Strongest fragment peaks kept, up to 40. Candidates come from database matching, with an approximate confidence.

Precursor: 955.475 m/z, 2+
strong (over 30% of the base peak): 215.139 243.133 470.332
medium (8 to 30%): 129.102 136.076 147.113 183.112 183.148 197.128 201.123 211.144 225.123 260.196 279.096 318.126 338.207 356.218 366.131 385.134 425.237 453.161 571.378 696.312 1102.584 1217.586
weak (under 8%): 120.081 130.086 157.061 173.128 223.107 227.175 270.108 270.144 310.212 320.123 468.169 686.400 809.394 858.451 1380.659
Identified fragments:
immonium F 120.081
y1-H2O 129.102
y1-NH3 130.086
immonium Y 136.076
y1 147.113
int LS-CO 173.128
int LS-H2O 183.112
int PI-CO 183.148
int LS 201.123
int PI 211.144
a2 215.139
b2-H2O 225.123
int LL 227.175
b2 243.133
y2 260.196
int PGD 270.108
int YD 279.096
b3-H2O 338.207
b3 356.218
int SYD 366.131
int PGDD 385.134
b4-H2O 425.237
int SSYD 453.161
y4 470.332
y5 571.378
y6 686.400
y8 858.451
y10 1102.584
y11 1217.586
y12 1380.659
Rank 1: ELLSSYDFPGDDTPIIK - 0.99
Modified residues: none; Formula: C87H132N18O30; Monoisotopic mass: 1908.9357 Da; Matched intensity: 88%; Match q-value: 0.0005; Precursor neutral mass: 1908.935 Da

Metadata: Enzyme: trypsin. The experiment used Q Exactive as its mass spectrometer. Multiply charged fragments may be listed at their singly charged m/z, since the data were charge-deconvoluted.